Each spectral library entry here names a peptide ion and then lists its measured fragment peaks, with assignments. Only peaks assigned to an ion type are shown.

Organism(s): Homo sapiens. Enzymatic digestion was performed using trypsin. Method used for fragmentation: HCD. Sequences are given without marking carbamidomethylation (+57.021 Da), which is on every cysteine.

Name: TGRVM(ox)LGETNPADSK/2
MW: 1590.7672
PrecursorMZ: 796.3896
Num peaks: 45
129.102 14 y1-H2O
130.086 6 y1-NH3
141.102 2 internal PA-CO
147.113 11 y1
169.097 2 internal PA
216.134 6 y2-H2O
234.145 53 y2
284.123 13 internal PAD
298.151 2 b3-NH3
315.177 3 b3
331.162 2 y3-H2O
349.171 14 y3
371.155 4 internal PADS
398.165 2 internal NPAD
420.210 2 y4
472.237 2 b9-H2O^2
481.240 2 b9^2
499.252 6 y5-H2O
517.262 32 y5
529.259 3 b10-H2O^2
538.263 4 b10^2
561.281 2 b5
586.788 2 b11^2
631.304 3 y6
679.820 2 b13^2
723.337 2 b14^2
764.391 100 parent-CH4SO^2
787.386 13 parent-H2O^2
860.428 6 b8
897.477 2 b9-CH4SO
918.414 5 y9
961.477 4 b9
1011.520 12 b10-CH4SO
1031.508 3 y10
1047.525 2 a10
1057.499 2 b10-H2O
1058.503 2 b10-H2O iso1
1075.520 27 b10
1179.612 4 b12-CH4SO
1215.609 2 a12
1243.609 5 b12
1294.639 13 b13-CH4SO
1358.639 19 b13
1445.667 2 b14
1446.665 2 b14 iso1
Reliability: 99%

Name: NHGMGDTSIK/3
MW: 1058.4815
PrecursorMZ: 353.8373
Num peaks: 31
110.072 8 immonium H
129.103 23 y1-H2O
130.087 33 y1-NH3
147.114 59 y1
171.078 6 internal TS-H2O
173.057 11 internal GD
189.089 8 internal TS
224.644 6 y4^2
235.084 25 b2-NH3
242.188 4 y2-H2O
252.111 69 b2
260.199 29 y2
273.152 7 y5-H2O^2
291.123 6 b3-H2O
292.106 28 b3-NH3
301.663 5 y6-H2O^2
309.133 100 b3
347.231 47 y3
423.150 4 b4-NH3
430.270 6 y4-H2O
440.174 24 b4
448.280 49 y4
469.204 4 a5
480.170 9 b5-NH3
497.196 26 b5
545.298 11 y5-H2O
563.308 13 y5
595.198 6 b6-NH3
602.319 31 y6-H2O
612.224 21 b6
620.330 28 y6
Reliability: 99%